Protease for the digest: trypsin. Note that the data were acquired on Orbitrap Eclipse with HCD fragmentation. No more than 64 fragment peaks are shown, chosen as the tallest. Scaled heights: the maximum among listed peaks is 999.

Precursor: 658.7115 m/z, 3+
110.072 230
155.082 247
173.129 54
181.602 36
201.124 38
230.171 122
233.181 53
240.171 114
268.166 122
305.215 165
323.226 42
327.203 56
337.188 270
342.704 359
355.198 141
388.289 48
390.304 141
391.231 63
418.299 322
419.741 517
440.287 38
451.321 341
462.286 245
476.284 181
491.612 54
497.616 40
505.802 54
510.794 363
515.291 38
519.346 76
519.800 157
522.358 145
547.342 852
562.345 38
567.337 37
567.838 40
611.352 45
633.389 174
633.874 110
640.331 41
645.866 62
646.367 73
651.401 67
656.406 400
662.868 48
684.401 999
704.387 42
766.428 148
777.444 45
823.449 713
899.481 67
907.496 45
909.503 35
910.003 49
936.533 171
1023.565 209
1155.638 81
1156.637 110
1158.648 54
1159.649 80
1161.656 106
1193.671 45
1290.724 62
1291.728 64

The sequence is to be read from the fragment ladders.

Neutral mass 1973.113 Da (precursor m/z 658.7115, 3+).

The y-ion series, read from the C-terminus, with a start of 19.018 (water plus a proton):
y1 451.321: +432.303 = K(+304.21)
y2 522.358: +71.037 = A
y3 651.401: +129.043 = perhaps E
y4 766.428: +115.027 = D
y5 823.449: +57.021 = G
y6 936.533: +113.084 = L/I
y7 1023.565: +87.032 = S
y9 1193.671: +170.106 = a gap, perhaps A + V, or G + L/I
y10 1290.724: +97.053 = P
Interval from the last y ion to the full peptide (MH+): 683.40 = a gap, left open

From the N-terminus, the b series, with one proton (1.007) as its origin:
b1 418.299: +417.292 = L/I with the terminal +304.21
b2 547.342: +129.043 = E
b3 684.401: +137.059 = H

Reading, N- to C-terminus: (+304.21)-LEHP[170.106]SLGD[129.043]AK(+304.21) (unresolved stretches are given as masses). Any L could be I.

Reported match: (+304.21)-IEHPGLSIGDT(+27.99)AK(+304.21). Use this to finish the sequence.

GL weighs 170.106, for the gap of 170.106.
T(+27.99) weighs 129.043, for the gap of 129.043.
The whole peptide comes to 1973.108 Da, against 1973.113 measured.

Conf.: 0.90
Assignments: 684.401 [b3], 547.342 [b2], 823.449 [y5], 419.741 [b5^2], 656.406 [a3], 510.794 [b7-H2O^2], 342.704 [b3^2], 451.321 [y1], 418.299 [b1], 155.082 [int(PG)], 110.072 [imm(H)], 1023.565 [y7], 476.284 [b6^2], 633.389 [y3-H2O], 936.533 [y6], 305.215 [intact tag], 519.800 [b7^2], 766.428 [y4], 522.358 [y2], 390.304 [a1], 355.198 [int(PGLS)], 268.166 [int(PGL)], 519.346 [a2], 646.367 [y10^2 13C], 651.401 [y3], 1291.728 [y10 13C], 391.231 [b4^2], 1290.724 [y10], 645.866 [y10^2], 173.129 [int(LS-CO)], 1193.671 [y9], 567.838 [b8-H2O^2 13C], 201.124 [int(LS)], 567.337 [b8-H2O^2]